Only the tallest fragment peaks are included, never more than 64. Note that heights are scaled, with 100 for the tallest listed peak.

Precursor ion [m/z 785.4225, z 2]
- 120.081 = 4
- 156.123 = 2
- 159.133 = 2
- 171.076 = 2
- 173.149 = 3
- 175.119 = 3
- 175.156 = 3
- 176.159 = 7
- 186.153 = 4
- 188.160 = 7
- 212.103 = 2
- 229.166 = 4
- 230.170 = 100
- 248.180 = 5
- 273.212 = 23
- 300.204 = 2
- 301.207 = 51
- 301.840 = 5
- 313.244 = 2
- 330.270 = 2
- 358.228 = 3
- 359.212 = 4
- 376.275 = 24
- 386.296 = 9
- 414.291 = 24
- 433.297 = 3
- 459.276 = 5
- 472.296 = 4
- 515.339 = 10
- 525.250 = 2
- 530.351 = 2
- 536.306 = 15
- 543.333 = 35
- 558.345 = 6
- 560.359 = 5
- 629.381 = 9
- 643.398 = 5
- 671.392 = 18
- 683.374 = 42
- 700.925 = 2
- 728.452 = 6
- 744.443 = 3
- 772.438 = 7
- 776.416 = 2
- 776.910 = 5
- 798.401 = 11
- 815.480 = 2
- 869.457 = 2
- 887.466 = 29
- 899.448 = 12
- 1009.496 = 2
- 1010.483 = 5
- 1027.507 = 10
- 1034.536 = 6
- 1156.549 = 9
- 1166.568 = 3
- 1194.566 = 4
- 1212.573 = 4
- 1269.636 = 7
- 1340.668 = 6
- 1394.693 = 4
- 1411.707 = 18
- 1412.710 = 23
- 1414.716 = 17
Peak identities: 376.275 (y_1 +K(+229.16)), 536.306 (y_2 +C(+57.02)), 683.374 (y_3 +F), 798.401 (y_4 +D), 899.448 (y_5 +T), 1027.507 (y_6 +Q), 1156.549 (y_7 +E), 1269.636 (y_8 +L), 301.207 (b_1 +(+229.16)-A), 414.291 (b_2 +L), 543.333 (b_3 +E), 671.392 (b_4 +Q), 772.438 (b_5 +T), 887.466 (b_6 +D), 1034.536 (b_7 +F), 1194.566 (b_8 +C(+57.02)), 1009.496 (y_6-H2O), 1010.483 (y_6-NH3), 869.457 (b_6-H2O), 273.212 (a_1), 386.296 (a_2), 515.339 (a_3), 643.398 (a_4), 744.443 (a_5), 1166.568 (a_8), 776.416 (precursor-H2O²⁺), 776.910 (precursor-NH3²⁺), 120.081 (imm F), 230.170 (tag ion)
Top candidate: (+229.16)-ALEQTDFC(+57.02)K(+229.16) 0.99
Mods: a TMT 6/10/11-plex tag on the N-terminus, carbamidomethylation on C8 and a TMT 6/10/11-plex tag on K9 | Formula: C63[13C]8H114N14[15N]2O21S | Calculated monoisotopic mass: 1568.8274 Da | Intensity explained: 73% | Bonds covered: 8 of 8

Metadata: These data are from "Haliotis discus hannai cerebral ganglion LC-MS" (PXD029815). Biological source: Haliotis discus hannai. Recorded for this sample: run type: fraction series; material: cerebral ganglion; time of day: 00:00 (group D) and 12:00 (group L) mixed in TMT set. The digestion used trypsin. Peptides were fragmented with HCD and the spectra were recorded on LTQ FT.